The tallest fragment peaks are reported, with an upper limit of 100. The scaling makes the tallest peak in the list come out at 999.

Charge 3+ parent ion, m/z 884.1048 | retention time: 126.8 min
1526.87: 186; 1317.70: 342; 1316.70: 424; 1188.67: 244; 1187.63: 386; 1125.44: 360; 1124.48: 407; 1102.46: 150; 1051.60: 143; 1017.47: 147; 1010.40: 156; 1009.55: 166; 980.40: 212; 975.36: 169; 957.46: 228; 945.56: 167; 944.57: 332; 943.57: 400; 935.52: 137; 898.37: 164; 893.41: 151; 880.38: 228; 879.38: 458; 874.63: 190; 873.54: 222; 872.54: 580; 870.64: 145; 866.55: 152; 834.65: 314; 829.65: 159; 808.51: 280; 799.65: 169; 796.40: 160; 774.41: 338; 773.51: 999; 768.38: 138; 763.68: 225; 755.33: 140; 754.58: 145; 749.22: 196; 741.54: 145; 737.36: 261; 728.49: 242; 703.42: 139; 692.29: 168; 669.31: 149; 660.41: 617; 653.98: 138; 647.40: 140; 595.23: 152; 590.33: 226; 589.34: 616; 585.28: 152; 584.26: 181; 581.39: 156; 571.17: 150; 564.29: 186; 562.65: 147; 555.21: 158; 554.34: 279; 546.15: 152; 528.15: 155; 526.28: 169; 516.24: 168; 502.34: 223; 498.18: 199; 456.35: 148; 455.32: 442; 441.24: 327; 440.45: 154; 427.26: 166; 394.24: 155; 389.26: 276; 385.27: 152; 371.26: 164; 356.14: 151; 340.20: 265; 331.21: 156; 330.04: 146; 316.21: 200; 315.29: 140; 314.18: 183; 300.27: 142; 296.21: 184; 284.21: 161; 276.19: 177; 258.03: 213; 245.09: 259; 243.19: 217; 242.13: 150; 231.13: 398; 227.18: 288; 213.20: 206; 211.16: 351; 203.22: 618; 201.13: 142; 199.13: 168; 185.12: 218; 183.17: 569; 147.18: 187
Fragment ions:
| m/z | ion |
|---|---|
| 147.18 | y1 |
| 203.22 | a2 |
| 231.13 | b2 |
| 276.19 | y2 |
| 371.26 | y3-H2O |
| 389.26 | y3 |
| 394.24 | b3 |
| 502.34 | y4 |
| 564.29 | b5-H2O |
| 589.34 | y5 |
| 590.33 | y5 iso1 |
| 660.41 | y6 |
| 773.51 | y7 |
| 774.41 | y7 iso1 |
| 872.54 | y8 |
| 873.54 | y8 iso1 |
| 879.38 | b7-H2O |
| 880.38 | b7-H2O iso1 |
| 943.57 | y9 |
| 1124.48 | b9 |
| 1125.44 | b9 iso1 |
| 1187.63 | y11 |
| 1188.67 | y11 iso1 |
| 1316.70 | y12 |
| 1317.70 | y12 iso1 |
| 1526.87 | y14 |
Best candidate: MVYSTC(+125.05)SLNPIEDEAVIASLLEK
Confidence: near certain
Modifications: N-ethylmaleimide on C6
Formula: C116H188N26O40S2
Theoretical neutral mass: 2649.2918 Da
Mass error: +0.3 ppm
Matched intensity: 40%
Bonds covered: 14 of 22
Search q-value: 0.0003
Source protein: RNA cytosine C(5)-methyltransferase NSUN2 (NSUN2, Q08J23)
Taxon: Homo sapiens
Precursor neutral mass: 2649.293 Da
Residues whose order the peaks leave open: M1-V2, S4-N9, P10-I11, D13-E14

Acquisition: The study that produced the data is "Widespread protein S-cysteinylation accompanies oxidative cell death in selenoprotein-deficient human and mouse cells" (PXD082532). Organisms in this study: Homo sapiens and Mus musculus. Protease: trypsin. Data were collected with HCD fragmentation on Orbitrap Fusion Lumos. Low-resolution MS/MS; allow 0.5 m/z on fragment masses.